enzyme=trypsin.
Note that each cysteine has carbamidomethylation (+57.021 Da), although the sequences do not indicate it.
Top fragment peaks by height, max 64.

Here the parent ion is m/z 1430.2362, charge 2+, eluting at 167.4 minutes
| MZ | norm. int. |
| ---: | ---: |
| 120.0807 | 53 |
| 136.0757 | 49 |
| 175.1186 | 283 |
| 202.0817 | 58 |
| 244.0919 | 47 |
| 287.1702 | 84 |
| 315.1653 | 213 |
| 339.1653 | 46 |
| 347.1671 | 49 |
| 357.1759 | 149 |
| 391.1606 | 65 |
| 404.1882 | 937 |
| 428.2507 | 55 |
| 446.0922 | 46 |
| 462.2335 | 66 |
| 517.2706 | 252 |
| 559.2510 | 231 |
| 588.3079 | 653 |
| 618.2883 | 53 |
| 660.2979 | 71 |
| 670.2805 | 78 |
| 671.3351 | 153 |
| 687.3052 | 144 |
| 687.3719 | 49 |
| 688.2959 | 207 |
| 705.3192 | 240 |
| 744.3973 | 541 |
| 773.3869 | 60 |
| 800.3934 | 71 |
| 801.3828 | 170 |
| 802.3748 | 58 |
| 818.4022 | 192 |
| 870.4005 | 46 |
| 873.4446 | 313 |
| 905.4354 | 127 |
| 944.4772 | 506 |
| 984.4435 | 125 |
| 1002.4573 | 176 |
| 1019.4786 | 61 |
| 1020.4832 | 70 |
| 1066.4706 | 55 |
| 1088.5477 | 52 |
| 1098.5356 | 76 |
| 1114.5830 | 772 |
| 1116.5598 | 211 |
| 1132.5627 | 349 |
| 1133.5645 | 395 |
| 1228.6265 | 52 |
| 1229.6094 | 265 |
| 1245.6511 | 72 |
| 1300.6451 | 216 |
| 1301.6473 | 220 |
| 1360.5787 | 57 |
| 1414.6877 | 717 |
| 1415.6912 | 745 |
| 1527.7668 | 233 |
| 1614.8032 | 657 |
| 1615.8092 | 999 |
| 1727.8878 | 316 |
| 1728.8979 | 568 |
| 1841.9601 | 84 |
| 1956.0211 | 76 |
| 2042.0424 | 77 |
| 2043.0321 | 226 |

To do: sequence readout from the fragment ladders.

For precursor m/z 1430.2362 and charge 2+: neutral mass 2858.458 Da.

With water plus a proton (19.018) as the starting point, the y ladder from the C-terminus reads:
y1 175.1186: +156.1008 = R
y3 347.1671: +172.0485 = a gap that may be D + G (this step gives no order)
y4 404.1882: +57.0211 = G
y5 517.2706: +113.0824 = L/I
y6 588.3079: +71.0373 = A
y7 687.3719: +99.0640 = V
y8 744.3973: +57.0254 = G
y9 873.4446: +129.0473 = E
y10 944.4772: +71.0326 = A
y12 1114.5830: +170.1058 = a gap that may be A + V, or G + L/I (this step gives no order)
y13 1229.6094: +115.0264 = D
y14 1300.6451: +71.0357 = A
y15 1414.6877: +114.0426 = N
y16 1527.7668: +113.0791 = L/I
y17 1614.8032: +87.0364 = S
y18 1727.8878: +113.0846 = L/I
y? 2042.0424: +314.1546 = a gap that may be K + W, or Q + W (this step gives no order)
Delta (MH+ - last y): 817.42 = a stretch of undetermined residues

b ladder as read from the N-terminus, with a proton (1.007) as the base:
b? 202.0817: +201.0744 = a gap that may be N + S (this step gives no order)
b? 315.1653: +113.0836 = L/I
b? 462.2335: +147.0682 = F
b? 705.3192: +243.0857 = a gap that may be D + Q, or E + N, or G + W (this step gives no order)
b? 818.4022: +113.0830 = L/I
b? 905.4354: +87.0332 = S
b? 1019.4786: +114.0432 = N
b? 1132.5627: +113.0841 = L/I
b? 1245.6511: +113.0884 = L/I

Putting the steps together: <201.0744>LF<243.0857>LSNLLSLNAD<170.1058>AEGVALG<172.0485>R. This is not a full sequence. L = Leu or Ile.

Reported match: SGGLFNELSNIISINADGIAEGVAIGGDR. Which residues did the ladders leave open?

Gap 201.0744 -> SGG (201.075)
Gap 243.0857 -> NE (243.086)
Gap 170.1058 -> GI (170.106)
Gap 172.0485 -> GD (172.048)
Peptide mass: 2858.441 Da (calculated).

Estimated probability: 0.90
Annotated peaks:
mz,ion
175.1186,y1
347.1671,y3
404.1882,y4
517.2706,y5
588.3079,y6
687.3719,y7
744.3973,y8
873.4446,y9
944.4772,y10
1114.5830,y12
1229.6094,y13
1300.6451,y14
1414.6877,y15
1527.7668,y16
1614.8032,y17
1727.8878,y18
2042.0424,y21
202.0817,b3
315.1653,b4
462.2335,b5
705.3192,b7
818.4022,b8
905.4354,b9
1019.4786,b10
1132.5627,b11
1245.6511,b12
559.2510,b6-NH3
687.3052,b7-H2O
688.2959,b7-NH3
800.3934,b8-H2O
801.3828,b8-NH3
1002.4573,b10-NH3
1228.6265,b12-NH3
287.1702,a4
244.0919,NE internal
339.1653,NEL-H2O internal
357.1759,NEL internal
391.1606,FNE internal
428.2507,LSNI internal
120.0807,F immonium
1020.4832,b10 isotope
1133.5645,b11 isotope
1301.6473,y14 isotope
1415.6912,y15 isotope
1615.8092,y17 isotope
1728.8979,y18 isotope